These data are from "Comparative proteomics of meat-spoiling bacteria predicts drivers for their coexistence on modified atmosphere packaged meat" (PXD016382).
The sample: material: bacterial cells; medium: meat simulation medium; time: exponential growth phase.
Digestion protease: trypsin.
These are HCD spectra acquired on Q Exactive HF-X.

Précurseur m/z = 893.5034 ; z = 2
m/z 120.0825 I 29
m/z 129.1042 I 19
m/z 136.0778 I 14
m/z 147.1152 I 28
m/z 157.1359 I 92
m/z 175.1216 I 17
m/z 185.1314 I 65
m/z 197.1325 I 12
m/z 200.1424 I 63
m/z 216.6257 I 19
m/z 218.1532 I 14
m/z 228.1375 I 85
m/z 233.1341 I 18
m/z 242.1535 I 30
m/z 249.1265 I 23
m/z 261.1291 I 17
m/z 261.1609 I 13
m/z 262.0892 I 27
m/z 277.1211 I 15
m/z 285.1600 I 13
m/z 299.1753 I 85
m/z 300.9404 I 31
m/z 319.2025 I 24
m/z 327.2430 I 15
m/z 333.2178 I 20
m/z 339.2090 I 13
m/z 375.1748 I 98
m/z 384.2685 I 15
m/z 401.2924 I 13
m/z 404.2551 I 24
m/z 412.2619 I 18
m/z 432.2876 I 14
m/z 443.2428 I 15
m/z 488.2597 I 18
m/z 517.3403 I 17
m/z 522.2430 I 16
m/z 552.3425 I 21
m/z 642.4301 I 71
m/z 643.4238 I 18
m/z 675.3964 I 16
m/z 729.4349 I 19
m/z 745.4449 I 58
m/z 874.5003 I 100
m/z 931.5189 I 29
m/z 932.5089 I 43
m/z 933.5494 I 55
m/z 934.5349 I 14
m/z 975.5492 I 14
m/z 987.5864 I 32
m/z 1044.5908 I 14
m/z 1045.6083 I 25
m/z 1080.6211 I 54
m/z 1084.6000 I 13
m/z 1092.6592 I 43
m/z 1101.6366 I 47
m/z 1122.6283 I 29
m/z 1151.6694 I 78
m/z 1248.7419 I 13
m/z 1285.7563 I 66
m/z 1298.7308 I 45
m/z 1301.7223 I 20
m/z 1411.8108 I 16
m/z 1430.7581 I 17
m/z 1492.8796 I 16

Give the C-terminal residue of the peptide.
Lysine, written K.

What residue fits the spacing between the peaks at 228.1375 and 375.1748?
For a gap of 147.0373, the match is methionine (M) with oxidation, with residue mass 147.0354.

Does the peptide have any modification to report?
Yes, specifically oxidation on M3.

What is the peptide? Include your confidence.
INM[+15.9949]LFAFYQPLLTAK [90%]

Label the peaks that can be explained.
120.0825 [Imm-F]; 129.1042 [y1-H2O]; 136.0778 [Imm-Y]; 147.1152 [y1]; 200.1424 [a2]; 218.1532 [y2]; 228.1375 [b2]; 319.2025 [y3]; 339.2090 [int. QPL]; 375.1748 [b3]; 432.2876 [y4]; 488.2597 [b4]; 522.2430 [int. NM[+15.9949]LF]; 642.4301 [y6]; 933.5494 [y8]; 1080.6211 [y9]; 1151.6694 [y10]; 1298.7308 [y11]; 1411.8108 [y12]